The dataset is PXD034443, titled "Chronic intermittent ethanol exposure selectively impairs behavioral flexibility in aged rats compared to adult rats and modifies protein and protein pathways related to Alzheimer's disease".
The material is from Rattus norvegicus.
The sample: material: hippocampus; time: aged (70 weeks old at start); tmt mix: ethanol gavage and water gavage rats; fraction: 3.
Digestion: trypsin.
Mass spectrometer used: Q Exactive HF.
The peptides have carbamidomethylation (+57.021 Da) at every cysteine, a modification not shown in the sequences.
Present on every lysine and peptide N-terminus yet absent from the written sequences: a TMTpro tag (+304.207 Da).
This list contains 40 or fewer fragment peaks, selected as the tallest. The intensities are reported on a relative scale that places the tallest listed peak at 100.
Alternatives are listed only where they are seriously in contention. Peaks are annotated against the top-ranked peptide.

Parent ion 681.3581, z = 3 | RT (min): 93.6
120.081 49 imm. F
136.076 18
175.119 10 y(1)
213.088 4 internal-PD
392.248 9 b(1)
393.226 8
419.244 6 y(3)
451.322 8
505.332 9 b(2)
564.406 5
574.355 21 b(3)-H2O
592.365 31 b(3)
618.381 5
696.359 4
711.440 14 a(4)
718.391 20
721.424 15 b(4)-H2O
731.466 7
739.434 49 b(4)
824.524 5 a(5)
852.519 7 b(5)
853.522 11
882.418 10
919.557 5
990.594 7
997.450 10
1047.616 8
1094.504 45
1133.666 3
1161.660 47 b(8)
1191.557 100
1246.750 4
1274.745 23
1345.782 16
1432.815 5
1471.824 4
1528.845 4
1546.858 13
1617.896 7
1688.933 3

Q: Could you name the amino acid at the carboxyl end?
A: R, arginine.

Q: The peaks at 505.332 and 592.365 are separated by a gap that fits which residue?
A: gap=87.033; residue=serine (S); residue mass=87.032

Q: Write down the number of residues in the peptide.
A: 15 residues in total.

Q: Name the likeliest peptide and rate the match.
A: SISFIPPDGEFELMR
Confidence: 0.99

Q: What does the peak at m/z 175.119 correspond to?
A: m/z 175.119, ion y(1), the last residue (R), charge 1+.

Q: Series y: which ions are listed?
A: y1 and y3.